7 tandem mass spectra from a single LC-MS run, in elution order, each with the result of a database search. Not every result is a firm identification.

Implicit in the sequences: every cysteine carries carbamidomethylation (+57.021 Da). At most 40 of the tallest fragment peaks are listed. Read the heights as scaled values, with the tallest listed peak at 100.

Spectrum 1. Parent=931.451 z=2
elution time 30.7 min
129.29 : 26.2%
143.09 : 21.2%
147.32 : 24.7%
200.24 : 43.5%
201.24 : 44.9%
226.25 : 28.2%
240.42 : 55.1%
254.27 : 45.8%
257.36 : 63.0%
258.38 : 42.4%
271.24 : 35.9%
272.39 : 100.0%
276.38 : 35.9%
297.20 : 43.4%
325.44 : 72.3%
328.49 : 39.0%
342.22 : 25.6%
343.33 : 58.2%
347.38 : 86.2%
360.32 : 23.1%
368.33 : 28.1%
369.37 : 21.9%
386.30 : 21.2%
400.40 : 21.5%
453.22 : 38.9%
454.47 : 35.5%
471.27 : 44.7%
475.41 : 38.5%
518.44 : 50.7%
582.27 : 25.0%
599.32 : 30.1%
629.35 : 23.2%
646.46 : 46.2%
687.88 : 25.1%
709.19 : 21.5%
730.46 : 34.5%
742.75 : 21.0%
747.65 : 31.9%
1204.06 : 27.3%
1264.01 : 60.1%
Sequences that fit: {"EAAAQQQESATTQK[+43.0058]AEK": 0.90}
Matched peaks:
129.29 : 26.2% y1-H2O+
143.09 : 21.2% n/a
147.32 : 24.7% y1+
200.24 : 43.5% n/a
201.24 : 44.9% b2+
226.25 : 28.2% n/a
240.42 : 55.1% n/a
254.27 : 45.8% b3-H2O+
257.36 : 63.0% n/a
258.38 : 42.4% n/a
271.24 : 35.9% n/a
272.39 : 100.0% b3+
276.38 : 35.9% y2+
297.20 : 43.4% n/a
325.44 : 72.3% b4-H2O+
328.49 : 39.0% n/a
342.22 : 25.6% n/a
343.33 : 58.2% b4+
347.38 : 86.2% y3+
360.32 : 23.1% n/a
368.33 : 28.1% n/a
369.37 : 21.9% n/a
386.30 : 21.2% n/a
400.40 : 21.5% n/a
453.22 : 38.9% b5-H2O+
454.47 : 35.5% n/a
471.27 : 44.7% b5+
475.41 : 38.5% n/a
518.44 : 50.7% y4+
582.27 : 25.0% b6-NH3+
599.32 : 30.1% b6+
629.35 : 23.2% y5-NH3+
646.46 : 46.2% y5+
687.88 : 25.1% n/a
709.19 : 21.5% n/a
730.46 : 34.5% n/a
742.75 : 21.0% n/a
747.65 : 31.9% y6+
1204.06 : 27.3% n/a
1264.01 : 60.1% y11+

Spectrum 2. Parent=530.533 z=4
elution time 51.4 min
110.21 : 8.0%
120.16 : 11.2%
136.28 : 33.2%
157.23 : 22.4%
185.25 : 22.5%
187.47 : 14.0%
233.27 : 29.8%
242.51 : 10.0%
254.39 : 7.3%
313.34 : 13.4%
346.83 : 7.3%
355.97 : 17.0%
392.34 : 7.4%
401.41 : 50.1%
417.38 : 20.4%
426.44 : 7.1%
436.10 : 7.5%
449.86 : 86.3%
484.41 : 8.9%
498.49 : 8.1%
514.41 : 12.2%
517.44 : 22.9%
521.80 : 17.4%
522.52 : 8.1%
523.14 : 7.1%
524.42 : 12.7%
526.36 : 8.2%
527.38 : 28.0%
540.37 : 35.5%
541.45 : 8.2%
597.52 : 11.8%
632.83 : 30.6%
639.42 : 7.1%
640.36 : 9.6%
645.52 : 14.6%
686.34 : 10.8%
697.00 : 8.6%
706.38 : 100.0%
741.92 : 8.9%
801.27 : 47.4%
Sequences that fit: {"AIQINPAFADAHSN[+0.9840]LASIHK": 0.75, "other": 0.25}
Matched peaks:
110.21 : 8.0% immonium H
120.16 : 11.2% immonium F
136.28 : 33.2% n/a
157.23 : 22.4% a2+ or b3++
185.25 : 22.5% b2+
187.47 : 14.0% n/a
233.27 : 29.8% n/a
242.51 : 10.0% n/a
254.39 : 7.3% n/a
313.34 : 13.4% b3+
346.83 : 7.3% n/a
355.97 : 17.0% n/a
392.34 : 7.4% y7++
401.41 : 50.1% n/a
417.38 : 20.4% n/a
426.44 : 7.1% b4+
436.10 : 7.5% y8++
449.86 : 86.3% n/a
484.41 : 8.9% y4+
498.49 : 8.1% n/a
514.41 : 12.2% n/a
517.44 : 22.9% n/a
521.80 : 17.4% n/a
522.52 : 8.1% n/a
523.14 : 7.1% n/a
524.42 : 12.7% n/a
526.36 : 8.2% precursor-H2O++++
527.38 : 28.0% n/a
540.37 : 35.5% n/a
541.45 : 8.2% n/a
597.52 : 11.8% y11++
632.83 : 30.6% y12++
639.42 : 7.1% n/a
640.36 : 9.6% n/a
645.52 : 14.6% n/a
686.34 : 10.8% n/a
697.00 : 8.6% n/a
706.38 : 100.0% y13++
741.92 : 8.9% y14++
801.27 : 47.4% n/a

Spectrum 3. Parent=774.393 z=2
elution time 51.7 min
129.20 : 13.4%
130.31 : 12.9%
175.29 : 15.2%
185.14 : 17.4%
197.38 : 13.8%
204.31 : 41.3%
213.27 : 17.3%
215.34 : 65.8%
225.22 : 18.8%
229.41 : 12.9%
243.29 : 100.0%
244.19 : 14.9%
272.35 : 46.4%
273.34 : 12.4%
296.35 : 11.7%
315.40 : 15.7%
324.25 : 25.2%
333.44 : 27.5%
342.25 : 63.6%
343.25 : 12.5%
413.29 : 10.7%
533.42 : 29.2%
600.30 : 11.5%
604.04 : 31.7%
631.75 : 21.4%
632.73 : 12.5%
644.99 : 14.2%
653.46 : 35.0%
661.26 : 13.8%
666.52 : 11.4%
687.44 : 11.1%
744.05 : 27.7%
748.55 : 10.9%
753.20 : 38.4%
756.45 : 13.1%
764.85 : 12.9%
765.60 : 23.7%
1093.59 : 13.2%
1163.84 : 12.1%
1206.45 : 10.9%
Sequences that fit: {"ELVLDNCK[+43.0058]SIEGK": 0.85, "other": 0.15}
Matched peaks:
129.20 : 13.4% y1-H2O+
130.31 : 12.9% n/a
175.29 : 15.2% n/a
185.14 : 17.4% n/a
197.38 : 13.8% n/a
204.31 : 41.3% y2+
213.27 : 17.3% n/a
215.34 : 65.8% a2+
225.22 : 18.8% b2-H2O+
229.41 : 12.9% n/a
243.29 : 100.0% b2+
244.19 : 14.9% n/a
272.35 : 46.4% n/a
273.34 : 12.4% n/a
296.35 : 11.7% n/a
315.40 : 15.7% n/a
324.25 : 25.2% b3-H2O+
333.44 : 27.5% y3+
342.25 : 63.6% b3+
343.25 : 12.5% n/a
413.29 : 10.7% n/a
533.42 : 29.2% y5+
600.30 : 11.5% n/a
604.04 : 31.7% y10++
631.75 : 21.4% n/a
632.73 : 12.5% n/a
644.99 : 14.2% n/a
653.46 : 35.0% y11++
661.26 : 13.8% n/a
666.52 : 11.4% b6-H2O+
687.44 : 11.1% y6-NH3+
744.05 : 27.7% n/a
748.55 : 10.9% n/a
753.20 : 38.4% n/a
756.45 : 13.1% n/a
764.85 : 12.9% n/a
765.60 : 23.7% precursor-H2O++
1093.59 : 13.2% y9+
1163.84 : 12.1% n/a
1206.45 : 10.9% n/a

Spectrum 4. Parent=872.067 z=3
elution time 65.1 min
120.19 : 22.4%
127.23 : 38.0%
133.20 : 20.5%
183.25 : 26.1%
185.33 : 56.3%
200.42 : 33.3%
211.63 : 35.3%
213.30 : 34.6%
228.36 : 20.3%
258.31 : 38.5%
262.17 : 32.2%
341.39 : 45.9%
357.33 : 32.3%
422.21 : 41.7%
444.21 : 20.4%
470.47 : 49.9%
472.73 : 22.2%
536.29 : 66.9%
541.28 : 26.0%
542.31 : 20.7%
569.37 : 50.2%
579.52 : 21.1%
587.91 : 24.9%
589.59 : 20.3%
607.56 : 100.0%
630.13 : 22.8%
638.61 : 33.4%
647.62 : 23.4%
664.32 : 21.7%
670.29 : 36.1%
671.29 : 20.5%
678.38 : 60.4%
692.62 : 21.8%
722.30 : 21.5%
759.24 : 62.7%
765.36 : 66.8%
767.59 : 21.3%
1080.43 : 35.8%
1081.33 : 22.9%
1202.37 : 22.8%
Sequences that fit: {"LVQEVTDFAK[+43.0058]TCVADESAANCDK": 0.85, "other": 0.15}
Matched peaks:
120.19 : 22.4% immonium F
127.23 : 38.0% n/a
133.20 : 20.5% n/a
183.25 : 26.1% n/a
185.33 : 56.3% a2+
200.42 : 33.3% n/a
211.63 : 35.3% y3++
213.30 : 34.6% b2+
228.36 : 20.3% n/a
258.31 : 38.5% n/a
262.17 : 32.2% y2+
341.39 : 45.9% b3+
357.33 : 32.3% n/a
422.21 : 41.7% y3+
444.21 : 20.4% n/a
470.47 : 49.9% n/a
472.73 : 22.2% n/a
536.29 : 66.9% y4+
541.28 : 26.0% n/a
542.31 : 20.7% n/a
569.37 : 50.2% b5+
579.52 : 21.1% n/a
587.91 : 24.9% b10++
589.59 : 20.3% n/a
607.56 : 100.0% n/a
630.13 : 22.8% n/a
638.61 : 33.4% b11++
647.62 : 23.4% n/a
664.32 : 21.7% n/a
670.29 : 36.1% y12++
671.29 : 20.5% n/a
678.38 : 60.4% y6+
692.62 : 21.8% n/a
722.30 : 21.5% n/a
759.24 : 62.7% n/a
765.36 : 66.8% y7+
767.59 : 21.3% n/a
1080.43 : 35.8% y10+
1081.33 : 22.9% y10+ isotope
1202.37 : 22.8% n/a

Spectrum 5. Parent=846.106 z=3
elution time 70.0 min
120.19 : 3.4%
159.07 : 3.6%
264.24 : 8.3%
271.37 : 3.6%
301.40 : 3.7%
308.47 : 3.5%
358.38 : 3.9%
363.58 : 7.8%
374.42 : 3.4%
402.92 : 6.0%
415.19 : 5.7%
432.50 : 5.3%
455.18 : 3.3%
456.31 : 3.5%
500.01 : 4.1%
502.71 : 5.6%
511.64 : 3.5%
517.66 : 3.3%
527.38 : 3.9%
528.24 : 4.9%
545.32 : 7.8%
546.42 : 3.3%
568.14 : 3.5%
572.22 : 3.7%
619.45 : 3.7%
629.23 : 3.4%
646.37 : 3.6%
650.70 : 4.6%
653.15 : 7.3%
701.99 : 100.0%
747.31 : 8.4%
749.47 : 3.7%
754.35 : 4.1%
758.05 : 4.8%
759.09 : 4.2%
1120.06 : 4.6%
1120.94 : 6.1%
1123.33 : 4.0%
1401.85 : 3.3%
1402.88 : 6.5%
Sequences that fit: {"QYASLTGTQALPPLFSLGYHQSR picked at isotope +1": 0.80, "other": 0.20}
Matched peaks:
120.19 : 3.4% immonium F
159.07 : 3.6% n/a
264.24 : 8.3% a2+ or y4++
271.37 : 3.6% n/a
301.40 : 3.7% n/a
308.47 : 3.5% n/a
358.38 : 3.9% n/a
363.58 : 7.8% n/a
374.42 : 3.4% y6++
402.92 : 6.0% n/a
415.19 : 5.7% n/a
432.50 : 5.3% n/a
455.18 : 3.3% n/a
456.31 : 3.5% n/a
500.01 : 4.1% n/a
502.71 : 5.6% n/a
511.64 : 3.5% n/a
517.66 : 3.3% n/a
527.38 : 3.9% y4+
528.24 : 4.9% n/a
545.32 : 7.8% b5-H2O+
546.42 : 3.3% n/a
568.14 : 3.5% b11++
572.22 : 3.7% y15+++
619.45 : 3.7% n/a
629.23 : 3.4% n/a
646.37 : 3.6% b6-H2O+
650.70 : 4.6% n/a
653.15 : 7.3% y11++
701.99 : 100.0% n/a
747.31 : 8.4% y6+
749.47 : 3.7% n/a
754.35 : 4.1% n/a
758.05 : 4.8% y13++
759.09 : 4.2% n/a
1120.06 : 4.6% n/a
1120.94 : 6.1% n/a
1123.33 : 4.0% n/a
1401.85 : 3.3% y12+
1402.88 : 6.5% n/a

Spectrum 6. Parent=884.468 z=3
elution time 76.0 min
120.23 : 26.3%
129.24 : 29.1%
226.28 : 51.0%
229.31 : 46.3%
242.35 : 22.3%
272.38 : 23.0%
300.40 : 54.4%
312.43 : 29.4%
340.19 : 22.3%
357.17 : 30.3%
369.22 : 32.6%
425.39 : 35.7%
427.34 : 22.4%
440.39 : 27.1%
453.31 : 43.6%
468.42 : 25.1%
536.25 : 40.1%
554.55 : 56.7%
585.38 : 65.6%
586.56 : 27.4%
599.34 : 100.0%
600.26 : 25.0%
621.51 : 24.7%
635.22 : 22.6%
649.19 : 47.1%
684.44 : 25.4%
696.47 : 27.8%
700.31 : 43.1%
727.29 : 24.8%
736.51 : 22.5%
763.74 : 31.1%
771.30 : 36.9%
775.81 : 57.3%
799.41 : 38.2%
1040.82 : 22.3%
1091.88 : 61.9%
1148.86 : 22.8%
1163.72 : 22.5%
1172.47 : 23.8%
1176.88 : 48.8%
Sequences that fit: {"AGK[+43.0058]GLTIVGSVLEGTFLDNHPQAQR": 0.40, "other": 0.60}
Matched peaks:
120.23 : 26.3% immonium F
129.24 : 29.1% b2+
226.28 : 51.0% n/a
229.31 : 46.3% n/a
242.35 : 22.3% n/a
272.38 : 23.0% a3+
300.40 : 54.4% b3+ or y5++
312.43 : 29.4% n/a
340.19 : 22.3% b4-NH3+
357.17 : 30.3% b4+
369.22 : 32.6% n/a
425.39 : 35.7% n/a
427.34 : 22.4% n/a
440.39 : 27.1% n/a
453.31 : 43.6% b5-NH3+
468.42 : 25.1% n/a
536.25 : 40.1% n/a
554.55 : 56.7% n/a
585.38 : 65.6% n/a
586.56 : 27.4% n/a
599.34 : 100.0% y5+
600.26 : 25.0% y5+ isotope
621.51 : 24.7% n/a
635.22 : 22.6% b13++
649.19 : 47.1% n/a
684.44 : 25.4% b7+
696.47 : 27.8% n/a
700.31 : 43.1% n/a
727.29 : 24.8% n/a
736.51 : 22.5% y6+
763.74 : 31.1% n/a
771.30 : 36.9% n/a
775.81 : 57.3% n/a
799.41 : 38.2% n/a
1040.82 : 22.3% n/a
1091.88 : 61.9% y20++
1148.86 : 22.8% n/a
1163.72 : 22.5% n/a
1172.47 : 23.8% n/a
1176.88 : 48.8% y22++

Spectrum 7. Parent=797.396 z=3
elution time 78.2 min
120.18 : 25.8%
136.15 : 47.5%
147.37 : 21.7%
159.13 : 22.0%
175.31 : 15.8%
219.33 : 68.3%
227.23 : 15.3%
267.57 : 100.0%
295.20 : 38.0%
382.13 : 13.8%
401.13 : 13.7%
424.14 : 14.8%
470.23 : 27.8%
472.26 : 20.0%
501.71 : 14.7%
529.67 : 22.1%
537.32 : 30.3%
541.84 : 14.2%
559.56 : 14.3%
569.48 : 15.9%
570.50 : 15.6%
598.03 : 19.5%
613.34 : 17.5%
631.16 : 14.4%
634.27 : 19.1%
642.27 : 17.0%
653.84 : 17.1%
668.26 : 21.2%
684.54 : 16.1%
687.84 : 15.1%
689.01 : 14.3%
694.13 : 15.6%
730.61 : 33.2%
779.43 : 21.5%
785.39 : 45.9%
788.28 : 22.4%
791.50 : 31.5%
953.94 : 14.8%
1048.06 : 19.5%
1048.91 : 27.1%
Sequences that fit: {"YMSSGPVVAMVWQGLDVVHASR picked at isotope +1": 0.65, "YMSSGPVVAMVWQ[+0.9840]GLDVVHASR": 0.25, "other": 0.10}
The extra dalton could be deamidation or an isotope peak.
Matched peaks (first sequence):
120.18 : 25.8% n/a
136.15 : 47.5% immonium Y
147.37 : 21.7% n/a
159.13 : 22.0% immonium W
175.31 : 15.8% y1+
219.33 : 68.3% n/a
227.23 : 15.3% n/a
267.57 : 100.0% n/a
295.20 : 38.0% b2+
382.13 : 13.8% b3+
401.13 : 13.7% n/a
424.14 : 14.8% n/a
470.23 : 27.8% y4+
472.26 : 20.0% n/a
501.71 : 14.7% n/a
529.67 : 22.1% n/a
537.32 : 30.3% n/a
541.84 : 14.2% n/a
559.56 : 14.3% n/a
569.48 : 15.9% y5+
570.50 : 15.6% n/a
598.03 : 19.5% n/a
613.34 : 17.5% n/a
631.16 : 14.4% n/a
634.27 : 19.1% y11++
642.27 : 17.0% n/a
653.84 : 17.1% n/a
668.26 : 21.2% y6+
684.54 : 16.1% n/a
687.84 : 15.1% n/a
689.01 : 14.3% n/a
694.13 : 15.6% n/a
730.61 : 33.2% n/a
779.43 : 21.5% n/a
785.39 : 45.9% y14++
788.28 : 22.4% n/a
791.50 : 31.5% n/a
953.94 : 14.8% n/a
1048.06 : 19.5% y20++
1048.91 : 27.1% n/a

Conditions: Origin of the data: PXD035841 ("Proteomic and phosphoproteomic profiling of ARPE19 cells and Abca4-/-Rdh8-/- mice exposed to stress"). The study covers Homo sapiens and Mus musculus. The study examines proteomic and phosphoproteomic changes caused by stress and modulated by phosphodiesterase inhibitors, using SILAC-labelled ARPE19 cells and retinas of light-sensitive Abca4/Rdh8 double-knockout mice. Mouse retinas were compared after bright-light stress versus unstressed controls, and after inhibitor versus vehicle treatment. The runs here are label-free retina proteome runs from one apparent group. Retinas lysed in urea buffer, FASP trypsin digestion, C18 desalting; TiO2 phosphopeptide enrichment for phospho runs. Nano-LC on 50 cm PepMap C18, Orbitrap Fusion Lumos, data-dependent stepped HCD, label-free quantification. The proteins had been digested by trypsin. The peptide ions were fragmented by HCD; the mass spectrometer was Orbitrap Fusion Lumos. Fragment masses are of low resolution, good to about 0.5 m/z.